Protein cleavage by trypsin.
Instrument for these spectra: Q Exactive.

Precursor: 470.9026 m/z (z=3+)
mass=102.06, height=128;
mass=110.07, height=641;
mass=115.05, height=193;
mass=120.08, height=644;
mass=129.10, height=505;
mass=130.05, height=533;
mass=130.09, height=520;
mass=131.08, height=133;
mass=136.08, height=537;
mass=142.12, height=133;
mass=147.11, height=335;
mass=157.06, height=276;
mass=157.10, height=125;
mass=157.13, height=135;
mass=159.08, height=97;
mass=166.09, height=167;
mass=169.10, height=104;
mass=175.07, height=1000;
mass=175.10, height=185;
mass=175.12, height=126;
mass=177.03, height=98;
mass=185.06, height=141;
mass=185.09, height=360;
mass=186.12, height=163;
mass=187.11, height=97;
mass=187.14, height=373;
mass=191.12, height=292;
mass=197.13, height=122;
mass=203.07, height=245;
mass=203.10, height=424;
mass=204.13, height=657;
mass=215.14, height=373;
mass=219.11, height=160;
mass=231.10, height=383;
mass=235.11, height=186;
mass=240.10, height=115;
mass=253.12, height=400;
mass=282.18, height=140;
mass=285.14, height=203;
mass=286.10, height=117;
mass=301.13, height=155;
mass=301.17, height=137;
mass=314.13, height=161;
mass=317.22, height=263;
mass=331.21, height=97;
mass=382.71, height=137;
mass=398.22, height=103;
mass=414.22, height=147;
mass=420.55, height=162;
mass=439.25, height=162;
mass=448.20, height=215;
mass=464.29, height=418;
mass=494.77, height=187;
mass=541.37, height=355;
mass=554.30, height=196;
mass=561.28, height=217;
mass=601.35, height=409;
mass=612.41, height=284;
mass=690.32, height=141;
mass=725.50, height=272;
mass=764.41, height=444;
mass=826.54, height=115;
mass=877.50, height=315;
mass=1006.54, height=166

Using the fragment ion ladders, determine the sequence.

The precursor sits at m/z 470.9026 with charge 3+, so the neutral mass is 1409.686 Da.

Reading from the C-terminal end, the y series starts at water plus a proton (19.018):
y1 147.11: +128.09 = K
y2 204.13: +57.02 = G
y3 317.22: +113.09 = L/I
y4 464.29: +147.07 = F
y5 601.35: +137.06 = H
y6 764.41: +163.06 = Y
y7 877.50: +113.09 = L/I
y8 1006.54: +129.04 = E
Difference between MH+ and the last y ion: 404.15 = a gap that this step does not resolve

Combined: <404.15>ELYHFLGK. These steps give only the mass of each gap. L stands for leucine or isoleucine, which have the same mass.

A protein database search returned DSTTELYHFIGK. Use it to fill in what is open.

404.15 Da is DSTT, whose residues add up to 404.154.
The whole peptide comes to 1409.683 Da, against 1409.686 measured.

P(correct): 99%
Annotated peaks:
ion	m/z
y1	147.11
y2	204.13
y3	317.22
y4	464.29
y5	601.35
y5++	301.17
y6	764.41
y6++	382.71
y7	877.50
y7++	439.25
y8	1006.54
y9++	554.30
b2	203.07
y1-H2O	129.10
y1-NH3	130.09
y2-H2O	186.12
y2-NH3	187.11
y8-H2O++	494.77
b2-H2O	185.06
b3-H2O	286.10
a2	175.07
internal-TT-H2O	185.09
internal-TT	203.10
internal-TE	231.10
internal-HF	285.14
internal-YH	301.13
internal-HFI	398.22
internal-LYH	414.22
internal-YHF	448.20
internal-LYHF	561.28
E immonium	102.06
H immonium	110.07
F immonium	120.08
Y immonium	136.08